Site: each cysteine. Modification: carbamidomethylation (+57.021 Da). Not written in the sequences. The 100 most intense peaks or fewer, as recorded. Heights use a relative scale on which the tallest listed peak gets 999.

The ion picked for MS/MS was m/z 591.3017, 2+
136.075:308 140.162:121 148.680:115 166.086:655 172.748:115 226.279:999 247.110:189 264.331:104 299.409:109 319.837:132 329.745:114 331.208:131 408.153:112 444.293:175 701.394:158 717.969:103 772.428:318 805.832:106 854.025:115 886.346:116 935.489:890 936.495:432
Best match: VM[Oxidation]YAEQLGVR
Match probability: 99%
Theoretical neutral mass: 1180.5910 Da; Precursor mass error: -1.9 ppm; Share of listed intensity explained: 46%; Backbone bonds with an ion: 5 of 9; Organism: Chlamydomonas reinhardtii
Annotated peaks:
mz,ion
331.21,y3
444.29,y4
701.39,y6
772.43,y7
935.49,y8
247.11,b2
136.08,immonium Y
936.50,y8+i

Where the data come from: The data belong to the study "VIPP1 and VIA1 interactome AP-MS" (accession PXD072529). Species in the dataset: Synechocystis sp. PCC 6803 and Chlamydomonas reinhardtii. Digitonin lysis, anti-VIPP1 (Protein A Dynabeads) or anti-FLAG M2 immunoprecipitation, SDS-PAGE, in-gel reduction, alkylation and trypsin digestion; nano-LC C18 with Orbitrap Exploris 480 FAIMS DDA or Orbitrap Astral DIA. Recorded for this sample: extract: co-immunoprecipitation eluate, in-gel trypsin digest. Proteins were subjected to digestion with trypsin. Precursor fragmentation: HCD.